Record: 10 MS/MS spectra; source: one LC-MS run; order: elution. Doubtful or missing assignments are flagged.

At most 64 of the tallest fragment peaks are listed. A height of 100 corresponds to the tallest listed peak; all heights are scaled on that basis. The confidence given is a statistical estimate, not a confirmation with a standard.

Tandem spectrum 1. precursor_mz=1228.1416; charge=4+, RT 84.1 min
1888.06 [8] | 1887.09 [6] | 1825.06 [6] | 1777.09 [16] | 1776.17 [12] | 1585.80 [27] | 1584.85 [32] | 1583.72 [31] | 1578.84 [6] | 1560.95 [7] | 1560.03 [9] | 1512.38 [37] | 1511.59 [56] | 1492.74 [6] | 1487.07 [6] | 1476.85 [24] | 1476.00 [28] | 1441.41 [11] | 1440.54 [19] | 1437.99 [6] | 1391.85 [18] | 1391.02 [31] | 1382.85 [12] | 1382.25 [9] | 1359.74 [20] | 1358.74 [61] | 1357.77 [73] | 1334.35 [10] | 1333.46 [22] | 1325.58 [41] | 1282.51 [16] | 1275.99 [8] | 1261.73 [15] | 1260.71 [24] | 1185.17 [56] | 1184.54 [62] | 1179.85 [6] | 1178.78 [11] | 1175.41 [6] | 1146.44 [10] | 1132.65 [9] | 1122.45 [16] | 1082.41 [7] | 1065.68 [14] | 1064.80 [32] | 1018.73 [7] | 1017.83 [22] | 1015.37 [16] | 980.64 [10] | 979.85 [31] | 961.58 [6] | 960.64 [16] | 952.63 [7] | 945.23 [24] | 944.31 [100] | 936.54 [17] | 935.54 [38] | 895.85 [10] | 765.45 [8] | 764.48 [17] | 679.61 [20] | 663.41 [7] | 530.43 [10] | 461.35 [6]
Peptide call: (tmtpro)-ETQTPVTAQPK(tmtpro)EDEEEEDDVAAPK(tmtpro)PPVEPEEEK(tmtpro) isolated at M+2 - 0.70; else (tmtpro)-ETQTPVTAQ(deam)PK(tmtpro)EDEEEEDDVAAPK(tmtpro)PPVEPEEEK(tmtpro) isolated at M+1 - 0.20; else (tmtpro)-ETQ(deam)TPVTAQPK(tmtpro)EDEEEEDDVAAPK(tmtpro)PPVEPEEEK(tmtpro) isolated at M+1 - 0.05
Interpreted peaks, assuming the first: 663.41 b_3 | 679.61 y_9^2 or b_10^2 | 764.48 b_4 | 765.45 b_4 iso1 | 895.85 b_11^2 or y_10^2 | 935.54 y_5 | 936.54 y_5 iso1 | 944.31 y_11^2 | 960.64 b_6 | 961.58 b_6 iso1 | 979.85 y_12^2 | 1015.37 y_13^2 | 1017.83 b_13^2 | 1064.80 y_14^2 | 1082.41 b_14^2 | 1122.45 y_15^2 | 1132.65 b_8 | 1184.54 y_23^3 or b_24^3 | 1260.71 y_8 or b_9 | 1333.46 b_18^2 | 1357.77 y_9 or b_10 | 1391.02 b_19^2 | 1437.99 y_20^2 | 1440.54 b_20^2 | 1476.00 b_21^2 | 1511.59 b_22^2 | 1560.03 y_22^2 or b_23^2 | 1776.17 y_23^2 or b_24^2 | 1887.09 y_11 | 1888.06 y_11 iso1

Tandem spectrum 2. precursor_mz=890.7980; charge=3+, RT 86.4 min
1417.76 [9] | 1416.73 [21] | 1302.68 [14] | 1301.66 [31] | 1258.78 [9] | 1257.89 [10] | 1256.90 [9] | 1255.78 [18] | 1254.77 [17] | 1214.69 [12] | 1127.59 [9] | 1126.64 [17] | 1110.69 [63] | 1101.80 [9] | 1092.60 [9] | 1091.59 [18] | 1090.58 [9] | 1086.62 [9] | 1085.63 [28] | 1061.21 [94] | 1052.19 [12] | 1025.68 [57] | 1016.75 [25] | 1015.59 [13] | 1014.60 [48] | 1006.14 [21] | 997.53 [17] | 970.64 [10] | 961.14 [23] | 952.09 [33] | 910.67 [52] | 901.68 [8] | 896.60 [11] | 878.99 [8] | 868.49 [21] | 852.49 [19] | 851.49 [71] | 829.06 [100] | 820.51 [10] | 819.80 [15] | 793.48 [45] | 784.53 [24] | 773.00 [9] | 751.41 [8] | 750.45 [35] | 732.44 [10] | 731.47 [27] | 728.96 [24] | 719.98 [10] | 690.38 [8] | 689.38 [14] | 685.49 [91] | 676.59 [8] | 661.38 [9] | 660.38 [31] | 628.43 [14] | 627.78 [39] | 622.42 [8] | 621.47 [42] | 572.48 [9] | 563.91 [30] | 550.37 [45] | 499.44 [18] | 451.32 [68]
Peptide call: (tmtpro)-LLEAHEEQN(deam)SEAYTEAVK(tmtpro) - 0.95
Calculated mass: 2669.3681 Da | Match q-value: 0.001
Interpreted peaks: 451.32 y_1 | 499.44 b_6^2 | 550.37 y_2 | 563.91 b_7^2 | 621.47 y_3 | 622.42 y_3 iso1 | 627.78 b_8^2 | 660.38 b_3 | 661.38 b_3 iso1 | 685.49 b_9^2 | 719.98 b_10-H2O^2 | 728.96 b_10^2 | 731.47 b_4 | 750.45 y_4 | 751.41 y_4 iso1 | 773.00 y_11^2 | 784.53 b_11-H2O^2 | 793.48 b_11^2 | 829.06 b_12^2 | 851.49 y_5 | 852.49 y_5 iso1 | 868.49 b_5 | 910.67 b_13^2 | 952.09 b_14-H2O^2 | 961.14 b_14^2 | 970.64 y_14^2 | 997.53 b_6 | 1006.14 y_15^2 | 1014.60 y_6 | 1015.59 y_6 iso1 | 1025.68 b_15^2 | 1052.19 b_16-H2O^2 | 1061.21 b_16^2 | 1085.63 y_7 | 1086.62 y_7 iso1 | 1110.69 b_17^2 | 1126.64 b_7 | 1127.59 b_7 iso1 | 1214.69 y_8 | 1254.77 b_8 | 1301.66 y_9 | 1302.68 y_9 iso1 | 1416.73 y_10 | 1417.76 y_10 iso1

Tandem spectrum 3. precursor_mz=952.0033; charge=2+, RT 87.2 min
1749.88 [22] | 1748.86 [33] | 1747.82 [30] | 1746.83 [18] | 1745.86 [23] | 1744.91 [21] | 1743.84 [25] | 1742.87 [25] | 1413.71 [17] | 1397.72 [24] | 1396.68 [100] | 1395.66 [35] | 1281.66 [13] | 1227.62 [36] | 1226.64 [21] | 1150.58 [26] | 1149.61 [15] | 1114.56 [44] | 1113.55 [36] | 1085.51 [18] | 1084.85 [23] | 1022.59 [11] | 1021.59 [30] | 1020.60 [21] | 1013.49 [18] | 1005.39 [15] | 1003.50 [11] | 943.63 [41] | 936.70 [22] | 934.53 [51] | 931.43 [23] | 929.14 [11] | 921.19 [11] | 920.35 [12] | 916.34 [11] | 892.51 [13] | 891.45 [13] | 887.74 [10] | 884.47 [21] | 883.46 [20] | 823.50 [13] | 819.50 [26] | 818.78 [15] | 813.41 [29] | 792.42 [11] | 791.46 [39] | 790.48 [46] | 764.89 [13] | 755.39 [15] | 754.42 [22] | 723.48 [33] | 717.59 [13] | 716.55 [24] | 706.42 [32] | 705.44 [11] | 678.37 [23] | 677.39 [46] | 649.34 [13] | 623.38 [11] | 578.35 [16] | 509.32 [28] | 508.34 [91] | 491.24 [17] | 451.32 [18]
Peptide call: (tmtpro)-GESVITEEMN(deam)GK(tmtpro) - 0.98
Calculated mass: 1901.9901 Da | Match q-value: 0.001
Interpreted peaks: 451.32 y_1 | 491.24 b_2 | 508.34 y_2 | 509.32 y_2 iso1 | 578.35 b_3 | 623.38 y_3 | 649.34 a_4 | 677.39 b_4 | 678.37 b_4 iso1 | 754.42 y_4 | 790.48 b_5 | 883.46 y_5 | 891.45 b_6 | 1020.60 b_7 | 1113.55 y_7 | 1149.61 b_8 | 1226.64 y_8 | 1395.66 b_10

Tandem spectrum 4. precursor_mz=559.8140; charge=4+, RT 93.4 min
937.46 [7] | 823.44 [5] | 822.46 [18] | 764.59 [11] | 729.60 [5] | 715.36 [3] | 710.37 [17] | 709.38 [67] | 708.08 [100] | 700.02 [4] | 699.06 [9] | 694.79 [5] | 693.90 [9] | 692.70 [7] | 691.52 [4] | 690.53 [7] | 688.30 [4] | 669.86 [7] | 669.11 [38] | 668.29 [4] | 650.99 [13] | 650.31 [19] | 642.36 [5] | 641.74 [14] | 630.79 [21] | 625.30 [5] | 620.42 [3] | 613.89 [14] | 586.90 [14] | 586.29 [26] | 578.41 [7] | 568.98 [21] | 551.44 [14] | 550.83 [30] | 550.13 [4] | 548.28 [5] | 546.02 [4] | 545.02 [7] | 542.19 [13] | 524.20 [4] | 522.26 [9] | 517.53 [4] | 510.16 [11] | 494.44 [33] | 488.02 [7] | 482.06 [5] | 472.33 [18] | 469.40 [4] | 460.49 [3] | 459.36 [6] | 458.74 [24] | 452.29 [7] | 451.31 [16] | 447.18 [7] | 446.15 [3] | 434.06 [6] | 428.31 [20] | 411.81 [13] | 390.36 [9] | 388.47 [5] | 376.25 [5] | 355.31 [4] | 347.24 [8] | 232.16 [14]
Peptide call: (tmtpro)-AADFIDQALAHK(tmtpro)N(deam)GR - 0.98
Calculated mass: 2235.2257 Da | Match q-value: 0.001
Interpreted peaks: 232.16 y_2 | 347.24 y_3 | 376.25 b_1 | 390.36 y_4^2 | 447.18 b_2 | 458.74 y_5^2 | 472.33 y_10^3 | 494.44 y_6^2 | 510.16 y_11^3 | 550.83 y_7^2 | 568.98 b_8^2 | 586.29 y_8^2 | 650.31 y_9^2 | 669.11 b_13^3 | 699.06 y_10-H2O^2 | 708.08 y_10^2 | 709.38 b_4 | 710.37 b_4 iso1 | 729.60 b_11^2 | 764.59 y_11^2 | 822.46 b_5 | 823.44 b_5 iso1 | 937.46 b_6

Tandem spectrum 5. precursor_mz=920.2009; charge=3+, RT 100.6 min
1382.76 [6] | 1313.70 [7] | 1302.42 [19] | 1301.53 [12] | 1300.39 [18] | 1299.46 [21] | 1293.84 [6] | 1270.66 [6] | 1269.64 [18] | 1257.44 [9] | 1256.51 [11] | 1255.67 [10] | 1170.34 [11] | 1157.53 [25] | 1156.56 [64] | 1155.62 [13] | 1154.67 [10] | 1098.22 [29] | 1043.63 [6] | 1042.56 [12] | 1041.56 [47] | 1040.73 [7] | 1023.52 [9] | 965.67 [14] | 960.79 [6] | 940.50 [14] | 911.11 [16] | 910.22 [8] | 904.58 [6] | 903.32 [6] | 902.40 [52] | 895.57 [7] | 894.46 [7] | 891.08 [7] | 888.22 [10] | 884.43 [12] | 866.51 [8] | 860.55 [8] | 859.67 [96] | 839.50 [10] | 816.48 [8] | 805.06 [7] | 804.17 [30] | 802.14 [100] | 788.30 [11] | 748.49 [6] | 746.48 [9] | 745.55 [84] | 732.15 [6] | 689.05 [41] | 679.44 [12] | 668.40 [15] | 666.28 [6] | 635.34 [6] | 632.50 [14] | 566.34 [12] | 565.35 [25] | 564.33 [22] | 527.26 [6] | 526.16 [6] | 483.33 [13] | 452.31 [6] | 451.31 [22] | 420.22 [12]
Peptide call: (tmtpro)-DLK(tmtpro)PSNLLLN(deam)TTC(cam)DLK(tmtpro) - 0.50; else (tmtpro)-DLK(tmtpro)PSNLLIN(deam)TTC(cam)DLK(tmtpro) - 0.50
Interpreted peaks, assuming the first: 420.22 b_1 | 451.31 y_1 | 452.31 y_1 iso1 | 483.33 b_3^2 | 564.33 y_2 | 632.50 b_6^2 | 635.34 y_8^2 | 679.44 y_3 | 689.05 b_7^2 | 745.55 b_8^2 | 748.49 y_10^2 | 802.14 b_9^2 | 839.50 y_4 | 859.67 b_10^2 | 910.22 b_11^2 | 940.50 y_5 | 960.79 b_12^2 | 965.67 b_3 | 1023.52 y_6-H2O | 1040.73 b_13^2 | 1041.56 y_6 | 1042.56 y_6 iso1 | 1098.22 b_14^2 | 1154.67 b_15^2 | 1156.56 y_7 | 1157.53 y_7 iso1 | 1170.34 y_15^2 | 1269.64 y_8 | 1270.66 y_8 iso1 | 1382.76 y_9

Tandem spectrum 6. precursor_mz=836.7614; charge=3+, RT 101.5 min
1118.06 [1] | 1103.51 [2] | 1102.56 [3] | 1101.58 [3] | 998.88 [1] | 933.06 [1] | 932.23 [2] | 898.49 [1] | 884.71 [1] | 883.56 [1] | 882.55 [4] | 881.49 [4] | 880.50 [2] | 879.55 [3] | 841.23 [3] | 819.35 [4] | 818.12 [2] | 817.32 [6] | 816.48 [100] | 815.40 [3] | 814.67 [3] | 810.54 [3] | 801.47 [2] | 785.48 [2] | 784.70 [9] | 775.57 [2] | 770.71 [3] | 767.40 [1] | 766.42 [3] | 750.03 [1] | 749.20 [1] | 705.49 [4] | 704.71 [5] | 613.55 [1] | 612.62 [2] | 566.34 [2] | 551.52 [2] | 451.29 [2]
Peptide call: (tmtpro)-HGDNMLEPSPNMPWFK(tmtpro) - 0.55
Interpreted peaks: 451.29 y_1 | 704.71 y_9^2 | 766.42 y_3-H2O | 767.40 y_3-H2O iso1 | 784.70 y_3 | 814.67 b_12^2 | 816.48 y_11-H2O^2 | 881.49 y_4 | 1101.58 b_7

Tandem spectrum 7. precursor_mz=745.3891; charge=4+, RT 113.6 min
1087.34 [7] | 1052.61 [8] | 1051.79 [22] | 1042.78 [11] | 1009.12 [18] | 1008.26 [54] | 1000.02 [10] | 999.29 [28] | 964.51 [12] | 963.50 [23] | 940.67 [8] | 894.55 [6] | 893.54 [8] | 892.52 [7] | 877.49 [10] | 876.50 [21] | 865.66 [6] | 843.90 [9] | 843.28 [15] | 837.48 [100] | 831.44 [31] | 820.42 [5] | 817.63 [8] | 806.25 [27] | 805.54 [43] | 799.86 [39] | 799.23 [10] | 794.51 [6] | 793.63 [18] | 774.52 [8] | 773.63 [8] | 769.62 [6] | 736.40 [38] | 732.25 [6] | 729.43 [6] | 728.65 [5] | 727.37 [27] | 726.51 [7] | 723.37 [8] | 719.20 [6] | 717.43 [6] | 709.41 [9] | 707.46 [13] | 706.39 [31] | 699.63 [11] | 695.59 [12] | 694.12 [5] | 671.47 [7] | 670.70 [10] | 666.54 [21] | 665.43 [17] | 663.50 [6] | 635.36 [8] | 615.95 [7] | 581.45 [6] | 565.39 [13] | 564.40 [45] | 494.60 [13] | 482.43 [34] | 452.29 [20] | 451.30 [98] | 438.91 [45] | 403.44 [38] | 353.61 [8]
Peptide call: (tmtpro)-AGMAAVASPTSNC(cam)DLESFAQTLK(tmtpro) isolated at M+1 - 0.99
Calculated mass: 2976.5182 Da | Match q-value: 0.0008
Interpreted peaks: 438.91 b_7^2 | 451.30 y_1 | 452.29 y_1 iso1 | 482.43 b_8^2 | 564.40 y_2 | 565.39 y_2 iso1 | 615.95 b_11-H2O^2 | 635.36 b_4 | 665.43 y_3 | 706.39 b_5 | 707.46 b_5 iso1 | 793.63 y_4 | 794.51 y_4 iso1 | 805.54 b_6 | 865.66 y_12^2 | 876.50 b_7 | 877.49 b_7 iso1 | 940.67 b_16^2 | 963.50 b_8 | 964.51 b_8 iso1 | 1008.26 y_15^2 | 1051.79 y_16^2 | 1087.34 y_17^2

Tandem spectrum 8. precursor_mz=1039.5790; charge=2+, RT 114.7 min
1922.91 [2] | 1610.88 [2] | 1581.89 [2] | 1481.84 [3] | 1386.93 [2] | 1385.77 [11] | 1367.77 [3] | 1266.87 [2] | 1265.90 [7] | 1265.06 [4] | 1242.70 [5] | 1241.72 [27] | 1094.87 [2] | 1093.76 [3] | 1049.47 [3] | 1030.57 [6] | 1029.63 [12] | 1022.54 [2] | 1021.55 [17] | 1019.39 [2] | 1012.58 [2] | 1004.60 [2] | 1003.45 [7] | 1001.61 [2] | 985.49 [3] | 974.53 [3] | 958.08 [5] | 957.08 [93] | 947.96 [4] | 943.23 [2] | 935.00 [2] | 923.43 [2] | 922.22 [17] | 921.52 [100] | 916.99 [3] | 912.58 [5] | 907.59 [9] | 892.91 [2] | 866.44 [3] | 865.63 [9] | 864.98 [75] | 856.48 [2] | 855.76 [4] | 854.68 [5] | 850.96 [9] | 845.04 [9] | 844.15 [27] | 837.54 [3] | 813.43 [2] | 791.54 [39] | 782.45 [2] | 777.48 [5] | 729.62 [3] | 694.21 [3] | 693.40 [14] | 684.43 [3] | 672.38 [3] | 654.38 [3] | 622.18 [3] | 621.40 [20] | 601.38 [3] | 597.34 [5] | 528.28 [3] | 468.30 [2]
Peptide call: (tmtpro)-YEK(tmtpro)PDGSPVFIAF - 0.99
Calculated mass: 2077.1381 Da | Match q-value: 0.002
Interpreted peaks: 468.30 b_1 | 597.34 b_2 | 693.40 y_6 | 694.21 y_6 iso1 | 791.54 b_9^2 | 837.54 y_8 | 864.98 b_10^2 | 921.52 b_11^2 | 957.08 b_12^2 | 1001.61 a_3 | 1012.58 b_3-NH3 | 1029.63 b_3 | 1049.47 y_10 | 1241.72 b_5 | 1242.70 b_5 iso1 | 1367.77 b_7-H2O | 1385.77 b_7 | 1386.93 b_7 iso1 | 1481.84 y_11 | 1581.89 b_9 | 1610.88 y_12

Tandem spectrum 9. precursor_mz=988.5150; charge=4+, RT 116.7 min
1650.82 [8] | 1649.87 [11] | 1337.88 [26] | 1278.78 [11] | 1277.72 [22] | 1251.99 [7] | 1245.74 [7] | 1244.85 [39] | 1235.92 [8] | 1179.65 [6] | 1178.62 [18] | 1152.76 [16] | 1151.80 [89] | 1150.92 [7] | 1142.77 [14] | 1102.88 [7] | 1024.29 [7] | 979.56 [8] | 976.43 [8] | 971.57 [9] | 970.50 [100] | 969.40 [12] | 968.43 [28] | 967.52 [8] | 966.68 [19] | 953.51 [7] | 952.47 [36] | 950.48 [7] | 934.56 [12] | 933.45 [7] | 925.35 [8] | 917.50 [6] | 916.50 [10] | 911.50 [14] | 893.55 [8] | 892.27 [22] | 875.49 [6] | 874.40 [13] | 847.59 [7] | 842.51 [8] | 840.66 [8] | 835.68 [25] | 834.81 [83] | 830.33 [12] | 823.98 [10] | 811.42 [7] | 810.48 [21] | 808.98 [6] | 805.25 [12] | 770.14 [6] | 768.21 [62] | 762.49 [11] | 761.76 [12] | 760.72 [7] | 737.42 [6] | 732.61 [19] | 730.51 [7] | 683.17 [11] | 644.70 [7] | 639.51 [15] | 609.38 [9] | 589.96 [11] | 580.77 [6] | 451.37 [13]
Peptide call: (tmtpro)-VDYQTGPIVWGEPGTN(deam)GQHAFYQLIHQGTK(tmtpro) - 0.80
Interpreted peaks: 451.37 y_1 | 589.96 b_8^2 | 609.38 y_3 | 639.51 b_9^2 | 683.17 y_15^3 | 732.61 b_10^2 | 737.42 y_4 | 768.21 y_18^3 | 770.14 y_10^2 | 810.48 b_4 | 811.42 b_4 iso1 | 830.33 y_20^3 | 892.27 y_21^3 | 893.55 b_5-H2O | 911.50 b_5 | 925.35 y_22^3 | 950.48 b_6-H2O | 966.68 y_14^2 | 968.43 b_6 | 969.40 b_6 iso1 | 970.50 y_6-NH3 | 971.57 y_6-NH3 iso1 | 1024.29 y_15^2 | 1142.77 y_18-H2O^2 | 1151.80 y_18^2 | 1178.62 b_8 | 1179.65 b_8 iso1 | 1244.85 y_20^2 | 1277.72 b_9 | 1278.78 b_9 iso1 | 1337.88 y_21^2 | 1649.87 b_12 | 1650.82 b_12 iso1

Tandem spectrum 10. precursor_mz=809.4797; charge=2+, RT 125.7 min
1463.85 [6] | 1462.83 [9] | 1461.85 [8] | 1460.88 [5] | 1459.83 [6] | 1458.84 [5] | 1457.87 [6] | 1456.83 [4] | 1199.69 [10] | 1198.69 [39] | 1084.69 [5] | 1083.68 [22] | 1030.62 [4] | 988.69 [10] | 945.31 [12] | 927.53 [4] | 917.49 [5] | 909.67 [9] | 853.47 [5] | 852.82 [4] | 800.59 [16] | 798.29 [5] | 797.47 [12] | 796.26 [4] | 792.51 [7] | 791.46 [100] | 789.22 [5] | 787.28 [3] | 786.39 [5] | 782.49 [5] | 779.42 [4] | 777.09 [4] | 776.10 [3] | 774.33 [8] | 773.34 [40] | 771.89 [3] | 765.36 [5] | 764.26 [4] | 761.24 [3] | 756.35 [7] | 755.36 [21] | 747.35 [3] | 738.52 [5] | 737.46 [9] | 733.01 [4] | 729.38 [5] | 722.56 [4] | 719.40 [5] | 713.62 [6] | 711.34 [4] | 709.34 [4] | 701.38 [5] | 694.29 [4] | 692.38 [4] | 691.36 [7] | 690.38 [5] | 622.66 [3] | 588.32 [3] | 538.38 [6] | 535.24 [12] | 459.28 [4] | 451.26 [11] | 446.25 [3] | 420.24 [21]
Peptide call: (tmtpro)-N(deam)DGVLLLQALTR - 0.60
Interpreted peaks: 420.24 b_1 | 535.24 b_2 | 588.32 y_5 | 691.36 b_4 | 692.38 b_4 iso1 | 701.38 y_6 | 786.39 b_5-H2O | 797.47 y_7-NH3 | 798.29 y_7-NH3 iso1 | 800.59 precursor-H2O^2 | 909.67 y_8-H2O | 917.49 b_6 | 927.53 y_8 | 1030.62 b_7 | 1083.68 y_10 | 1084.69 y_10 iso1 | 1198.69 y_11 | 1199.69 y_11 iso1

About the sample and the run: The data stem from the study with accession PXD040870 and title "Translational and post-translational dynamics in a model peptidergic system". The origin of the sample is Rattus norvegicus. Sample conditions: strain: Sprague Dawley; material: supraoptic nucleus (neuronal cell bodies); group: treatments mixed within TMT plex: control and 48 h water deprivation; fraction: 12. The protease used was trypsin. Which instrument and fragmentation? Orbitrap Fusion Lumos and CID. MS2 resolution: low (0.5 m/z tolerance).